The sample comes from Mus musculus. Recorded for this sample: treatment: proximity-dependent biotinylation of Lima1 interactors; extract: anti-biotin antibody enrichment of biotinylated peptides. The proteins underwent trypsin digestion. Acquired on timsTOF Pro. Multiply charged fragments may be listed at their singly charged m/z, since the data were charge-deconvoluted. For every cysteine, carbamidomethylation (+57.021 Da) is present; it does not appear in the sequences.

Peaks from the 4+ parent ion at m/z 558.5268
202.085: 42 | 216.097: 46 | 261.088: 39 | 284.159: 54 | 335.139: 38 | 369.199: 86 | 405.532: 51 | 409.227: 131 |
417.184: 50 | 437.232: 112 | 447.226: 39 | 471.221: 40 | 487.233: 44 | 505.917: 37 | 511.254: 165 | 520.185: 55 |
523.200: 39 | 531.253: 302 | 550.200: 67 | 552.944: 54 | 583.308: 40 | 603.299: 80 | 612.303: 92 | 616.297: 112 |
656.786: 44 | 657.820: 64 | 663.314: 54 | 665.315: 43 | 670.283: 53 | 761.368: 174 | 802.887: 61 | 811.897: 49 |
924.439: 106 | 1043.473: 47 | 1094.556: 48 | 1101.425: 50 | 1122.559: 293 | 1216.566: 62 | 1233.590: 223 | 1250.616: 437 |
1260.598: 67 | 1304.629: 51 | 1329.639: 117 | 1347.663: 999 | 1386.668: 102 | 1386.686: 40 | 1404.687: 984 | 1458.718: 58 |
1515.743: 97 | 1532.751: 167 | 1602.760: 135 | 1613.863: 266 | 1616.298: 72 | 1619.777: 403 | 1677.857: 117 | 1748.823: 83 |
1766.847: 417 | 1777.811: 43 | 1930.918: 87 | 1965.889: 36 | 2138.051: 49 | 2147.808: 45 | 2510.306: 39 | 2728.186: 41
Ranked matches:
1. ITSYFSQGPQTCRPQAPHR	99%
Modifications: only the fixed ones
Chemical formula: C96H147N31O29S
Calculated monoisotopic mass: 2230.0702 Da
Mass error: +3.5 ppm
Intensity explained: 60%
Cleavages seen: 9 of 18
From protein: Ribonuclease H2 subunit A (Rnaseh2a, Q9CWY8)
Residues whose order the peaks leave open: I1-Y4, C12-A16, P17-R19
Annotation: y11+ 1347.663, y12+ 1404.687, y10+ 1250.616, y15+ 1766.847, y14+ 1619.777, y9+ 1122.559, y10-NH3+ 1233.590, y13+ 1532.751, y8++ 511.254, y14-NH3+ 1602.760, y3+ 409.227, y11-H2O+ 1329.639, y13-NH3+ 1515.743, b5+ 612.303, y15-H2O+ 1748.823, b3-H2O+ 284.159, int. SQ 216.097, y12-H2O+ 1386.686, b4-H2O+ 447.226